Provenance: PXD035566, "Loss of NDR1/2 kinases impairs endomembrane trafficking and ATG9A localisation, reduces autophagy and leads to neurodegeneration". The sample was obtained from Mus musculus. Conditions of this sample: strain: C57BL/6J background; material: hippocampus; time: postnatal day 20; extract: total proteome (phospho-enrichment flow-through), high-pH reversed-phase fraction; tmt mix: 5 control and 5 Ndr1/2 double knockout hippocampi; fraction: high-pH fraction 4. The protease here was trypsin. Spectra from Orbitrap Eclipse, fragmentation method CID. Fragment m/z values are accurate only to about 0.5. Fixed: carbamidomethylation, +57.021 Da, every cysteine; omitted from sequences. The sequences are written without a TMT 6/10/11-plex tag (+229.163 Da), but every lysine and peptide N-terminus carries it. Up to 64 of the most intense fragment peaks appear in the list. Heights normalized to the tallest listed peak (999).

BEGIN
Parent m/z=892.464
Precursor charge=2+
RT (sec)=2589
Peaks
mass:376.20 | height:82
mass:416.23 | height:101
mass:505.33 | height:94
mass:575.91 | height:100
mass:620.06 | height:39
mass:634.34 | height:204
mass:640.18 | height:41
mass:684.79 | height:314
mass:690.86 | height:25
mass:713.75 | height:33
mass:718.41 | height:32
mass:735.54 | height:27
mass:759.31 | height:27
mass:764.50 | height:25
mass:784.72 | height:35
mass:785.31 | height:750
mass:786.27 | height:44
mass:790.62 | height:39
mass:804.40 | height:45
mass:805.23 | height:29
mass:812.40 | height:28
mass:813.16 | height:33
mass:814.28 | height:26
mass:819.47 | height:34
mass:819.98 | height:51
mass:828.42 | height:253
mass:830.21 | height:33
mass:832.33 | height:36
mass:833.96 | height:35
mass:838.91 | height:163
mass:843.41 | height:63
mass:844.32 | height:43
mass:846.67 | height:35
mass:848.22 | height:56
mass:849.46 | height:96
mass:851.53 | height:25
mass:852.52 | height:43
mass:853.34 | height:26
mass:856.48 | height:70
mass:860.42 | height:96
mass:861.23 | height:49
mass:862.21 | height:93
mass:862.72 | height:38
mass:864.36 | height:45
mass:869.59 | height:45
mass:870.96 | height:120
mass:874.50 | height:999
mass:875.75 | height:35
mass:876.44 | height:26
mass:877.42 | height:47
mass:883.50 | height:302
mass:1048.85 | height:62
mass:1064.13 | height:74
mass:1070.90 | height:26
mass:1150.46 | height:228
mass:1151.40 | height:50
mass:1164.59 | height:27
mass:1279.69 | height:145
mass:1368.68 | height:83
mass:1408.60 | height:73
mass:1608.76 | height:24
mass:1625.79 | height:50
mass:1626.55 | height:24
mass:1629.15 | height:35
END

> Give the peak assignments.
376.20: y1+ +K, 505.33: y2+ +E, 1150.46: y8+, 575.91: y8++, 1368.68: y9+ +W[+31.9898], 684.79: y9++, 416.23: b2+ +AD, 634.34: b3+ +W[+31.9898], 1164.59: b8+, 1279.69: b9+ +D, 1408.60: b10+ +E, 759.31: y4-NH3+, 883.50: precursor-H2O++, 1151.40: y8+ isotope

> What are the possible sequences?
- ADW[+31.9898]SSLSRDEK	90%

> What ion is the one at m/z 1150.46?
The peak at m/z 1150.46 is assigned to y8+, which represents the last 8 residues (SSLSRDEK), charge 1+.

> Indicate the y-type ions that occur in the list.
y1, y2, y8 and y9.

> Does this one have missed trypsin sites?
It contains 1, located after R8.

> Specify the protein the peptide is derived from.
Cytochrome c oxidase subunit 4 isoform 1, mitochondrial (Cox4i1, P19783), residues 68 to 78.